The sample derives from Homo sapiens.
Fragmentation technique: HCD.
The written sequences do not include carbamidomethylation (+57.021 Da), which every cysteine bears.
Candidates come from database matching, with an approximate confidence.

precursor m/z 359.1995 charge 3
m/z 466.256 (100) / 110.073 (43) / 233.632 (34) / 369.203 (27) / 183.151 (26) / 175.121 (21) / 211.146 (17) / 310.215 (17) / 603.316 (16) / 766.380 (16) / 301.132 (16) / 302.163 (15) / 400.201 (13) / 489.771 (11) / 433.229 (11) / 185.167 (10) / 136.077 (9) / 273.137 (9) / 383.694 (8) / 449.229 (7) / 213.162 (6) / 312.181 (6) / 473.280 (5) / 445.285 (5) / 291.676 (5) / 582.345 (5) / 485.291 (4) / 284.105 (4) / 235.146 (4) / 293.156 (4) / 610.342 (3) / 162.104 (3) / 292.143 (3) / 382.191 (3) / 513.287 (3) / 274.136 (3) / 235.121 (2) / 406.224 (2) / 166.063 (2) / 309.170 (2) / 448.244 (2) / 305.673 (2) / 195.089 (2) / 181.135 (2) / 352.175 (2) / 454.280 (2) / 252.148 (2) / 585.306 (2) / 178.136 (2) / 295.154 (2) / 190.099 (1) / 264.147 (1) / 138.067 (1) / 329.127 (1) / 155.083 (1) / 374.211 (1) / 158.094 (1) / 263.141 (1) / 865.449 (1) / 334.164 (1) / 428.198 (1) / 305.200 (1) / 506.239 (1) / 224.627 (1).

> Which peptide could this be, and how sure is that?
PLVYHPGHR
Estimated probability: 0.99

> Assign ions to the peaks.
y1 = 175.121, y2 = 312.181, y3 = 369.203, y4 = 466.256, y4(2+) = 233.632, y5 = 603.316, y5(2+) = 302.163, y6 = 766.380, y6(2+) = 383.694, y7 = 865.449, y7(2+) = 433.229, y8(2+) = 489.771, b2 = 211.146, b3 = 310.215, b4 = 473.280, b5 = 610.342, b5(2+) = 305.673, y1-NH3 = 158.094, y2-NH3 = 295.154, y3-NH3 = 352.175, y4-H2O = 448.244, y4-NH3 = 449.229, a2 = 183.151, a4 = 445.285, a5 = 582.345, internal PG = 155.083, internal LV-CO = 185.167, internal GH = 195.089, internal LV = 213.162, internal HP = 235.121, internal VY-CO = 235.146, internal VY = 263.141, internal YH-CO = 273.137, internal HPG = 292.143, internal YH = 301.132, internal VYH = 400.201, internal LVYH = 513.287, immonium H = 110.073, immonium Y = 136.077

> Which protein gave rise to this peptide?
Rhomboid-related protein 1 (RHBDL1, O75783), residues 234 to 242.

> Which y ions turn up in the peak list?
y1, y2, y3, y4, y5, y6, y7 and y8.